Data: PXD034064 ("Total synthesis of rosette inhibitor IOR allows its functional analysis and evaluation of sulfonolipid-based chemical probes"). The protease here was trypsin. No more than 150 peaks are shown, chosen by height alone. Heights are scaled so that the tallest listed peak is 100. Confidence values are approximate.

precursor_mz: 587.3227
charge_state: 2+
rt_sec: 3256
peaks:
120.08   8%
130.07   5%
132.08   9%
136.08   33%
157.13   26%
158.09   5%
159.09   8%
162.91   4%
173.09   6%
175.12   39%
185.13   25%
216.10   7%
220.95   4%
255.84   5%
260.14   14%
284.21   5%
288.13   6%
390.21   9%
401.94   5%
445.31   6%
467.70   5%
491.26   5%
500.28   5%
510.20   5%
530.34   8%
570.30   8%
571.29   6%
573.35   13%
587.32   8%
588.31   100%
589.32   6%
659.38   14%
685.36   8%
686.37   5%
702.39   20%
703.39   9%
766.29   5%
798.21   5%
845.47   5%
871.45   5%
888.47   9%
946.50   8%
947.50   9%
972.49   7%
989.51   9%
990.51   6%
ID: IATWENK[Carbamyl]LR
Assignment confidence: 0.90
Precursor mass error: +0.5 ppm; Share of listed intensity explained: 44%; Bonds covered: 5 of 8; Protein match: Dynein (PTSG_01256, F2TZT8); Protein's organism: Salpingoeca rosetta
Marked peaks: 157.13 -> a(2) | 158.09 -> y(1)-NH3 | 159.09 -> immonium W | 173.09 -> internal AT | 175.12 -> y(1) | 185.13 -> b(2) | 260.14 -> internal TW-CO | 288.13 -> internal TW | 491.26 -> b(8)-H2O++ | 573.35 -> y(4) | 587.32 -> precursor++ | 685.36 -> y(5)-NH3 | 686.37 -> y(5)-NH3 isotope | 702.39 -> y(5) | 703.39 -> y(5) isotope | 888.47 -> y(6) | 972.49 -> y(7)-NH3 | 989.51 -> y(7) | 990.51 -> y(7) isotope